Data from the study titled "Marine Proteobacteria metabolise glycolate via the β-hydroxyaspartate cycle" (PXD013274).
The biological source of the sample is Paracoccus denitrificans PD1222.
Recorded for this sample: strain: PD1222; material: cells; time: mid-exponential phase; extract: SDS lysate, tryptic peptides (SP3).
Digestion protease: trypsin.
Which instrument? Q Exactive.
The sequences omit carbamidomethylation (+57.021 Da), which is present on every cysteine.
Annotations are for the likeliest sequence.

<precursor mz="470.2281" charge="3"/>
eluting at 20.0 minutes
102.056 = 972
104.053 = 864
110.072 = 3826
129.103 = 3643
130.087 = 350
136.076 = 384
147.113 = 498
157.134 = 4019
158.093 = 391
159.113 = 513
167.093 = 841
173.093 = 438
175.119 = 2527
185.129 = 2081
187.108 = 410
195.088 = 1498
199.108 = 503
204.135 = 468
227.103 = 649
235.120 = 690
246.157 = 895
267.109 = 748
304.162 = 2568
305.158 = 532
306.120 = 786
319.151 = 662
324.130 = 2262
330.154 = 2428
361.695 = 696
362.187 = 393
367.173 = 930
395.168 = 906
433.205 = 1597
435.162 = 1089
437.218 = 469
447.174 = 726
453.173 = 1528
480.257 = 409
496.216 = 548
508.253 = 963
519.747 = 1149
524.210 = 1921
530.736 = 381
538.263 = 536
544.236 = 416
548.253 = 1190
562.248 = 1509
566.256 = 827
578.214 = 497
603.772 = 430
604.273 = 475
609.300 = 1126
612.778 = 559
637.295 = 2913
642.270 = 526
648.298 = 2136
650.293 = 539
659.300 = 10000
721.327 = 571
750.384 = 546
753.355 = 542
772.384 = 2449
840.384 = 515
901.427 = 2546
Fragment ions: 659.30 [y5], 157.13 [a2], 110.07 [immonium H], 637.30 [b6], 304.16 [y2], 901.43 [y7], 175.12 [y1], 772.38 [y6], 330.15 [y5++], 324.13 [internal-EGH], 648.30 [y11++], 185.13 [b2], 433.21 [y3], 453.17 [internal-EGHE], 562.25 [y4], 195.09 [internal-GH], 548.25 [y9++], 519.75 [y8++], 609.30 [a6], 102.06 [immonium E], 508.25 [b5], 395.17 [internal-AEGH], 167.09 [internal-GH-CO], 306.12 [internal-EGH-H2O], 267.11 [internal-HE], 319.15 [b6++], 227.10 [internal-PE], 612.78 [y10++], 750.38 [b7], 642.27 [y5-NH3], 199.11 [internal-PE-CO], 604.27 [y10-H2O++ M+1], 437.22 [internal-GHEI], 603.77 [y10-H2O++], 544.24 [y4-H2O], 480.26 [a5], 158.09 [y1-NH3]
Top candidate: LAEGHEIPEEER (prob. 99%)
Mods: none
Formula: C59H93N17O23
Theoretical neutral mass: 1407.6630 Da
Precursor mass error: -0.4 ppm
Precursor neutral mass: 1407.662 Da
Order not fixed by the main ion series: none